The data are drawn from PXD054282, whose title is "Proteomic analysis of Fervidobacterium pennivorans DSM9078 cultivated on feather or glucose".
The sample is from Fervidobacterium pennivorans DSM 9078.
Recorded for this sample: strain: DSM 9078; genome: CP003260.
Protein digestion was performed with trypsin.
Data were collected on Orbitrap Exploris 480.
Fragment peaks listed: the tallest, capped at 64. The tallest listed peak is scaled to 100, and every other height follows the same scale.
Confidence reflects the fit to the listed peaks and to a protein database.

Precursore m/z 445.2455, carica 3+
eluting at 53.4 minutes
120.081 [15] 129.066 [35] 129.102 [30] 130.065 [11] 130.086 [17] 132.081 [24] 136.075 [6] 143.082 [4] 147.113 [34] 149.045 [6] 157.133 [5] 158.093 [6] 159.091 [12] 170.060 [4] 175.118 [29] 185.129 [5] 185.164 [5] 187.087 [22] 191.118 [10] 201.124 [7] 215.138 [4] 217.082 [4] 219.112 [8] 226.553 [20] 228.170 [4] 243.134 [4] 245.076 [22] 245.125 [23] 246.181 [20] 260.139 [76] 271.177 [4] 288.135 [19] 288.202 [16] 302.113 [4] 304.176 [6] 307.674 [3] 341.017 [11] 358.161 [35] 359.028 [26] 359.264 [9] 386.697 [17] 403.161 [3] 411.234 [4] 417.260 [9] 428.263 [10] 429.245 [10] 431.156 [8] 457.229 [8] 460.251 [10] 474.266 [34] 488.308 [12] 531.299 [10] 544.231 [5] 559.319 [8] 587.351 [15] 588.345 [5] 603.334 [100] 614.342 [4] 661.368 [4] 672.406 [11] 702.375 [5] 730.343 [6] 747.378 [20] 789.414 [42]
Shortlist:
* RFLNTDIGEIR (very strong)
Mods: none | Elemental formula: C58H96N18O18 | Calculated monoisotopic mass: 1332.7150 Da | Precursor error: -0.2 ppm | Bonds covered: 8 of 10 | Source protein: UDP-glucose 4-epimerase (Ferpe_0104, H9U9S3) | Residues the ladder does not order: R1-F2, G8-E9
Interpreted peaks:
175.118 y1
288.202 y2
474.266 y4
587.351 y5
702.375 y6
304.176 b2
417.260 b3
531.299 b4
747.378 b6
158.093 y1-NH3
271.177 y2-NH3
614.342 b5-H2O
307.674 b5-H2O++
730.343 b6-NH3
120.081 immonium F
Probably mixed in: TWDELVK [z=2] - y1 147.113, y2 246.181, b2 288.135, y3 359.264, b3 403.161, y4 488.308, y5 603.334, y6 789.414